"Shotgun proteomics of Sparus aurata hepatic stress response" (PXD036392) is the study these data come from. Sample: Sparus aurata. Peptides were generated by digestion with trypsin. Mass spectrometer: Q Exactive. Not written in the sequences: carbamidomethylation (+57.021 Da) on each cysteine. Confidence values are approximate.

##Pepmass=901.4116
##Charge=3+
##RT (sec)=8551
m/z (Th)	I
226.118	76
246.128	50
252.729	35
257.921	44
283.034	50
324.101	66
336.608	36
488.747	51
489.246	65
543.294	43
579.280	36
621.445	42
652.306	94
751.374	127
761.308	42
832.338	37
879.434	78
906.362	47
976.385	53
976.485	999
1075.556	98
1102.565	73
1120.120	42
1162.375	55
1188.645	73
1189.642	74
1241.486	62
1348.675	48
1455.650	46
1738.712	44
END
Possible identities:
  YCVGDEISMADICLVPQVYNAER - 90%
Calculated mass: 2701.2186 Da; Error: -2.1 ppm; Backbone bonds with an ion: 10 of 22; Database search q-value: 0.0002; Organism: Sparus aurata; Residues the ladder does not order: Y1-C2, V3-D11, N20-R23
Explained peaks:
mz,ion
489.246,y4
652.306,y5
751.374,y6
879.434,y7
976.485,y8
488.747,y8++
1075.556,y9
1188.645,y10
1348.675,y11
324.101,b2
1241.486,b11
906.362,b8-H2O
226.118,internal PQ
1189.642,y10 isotope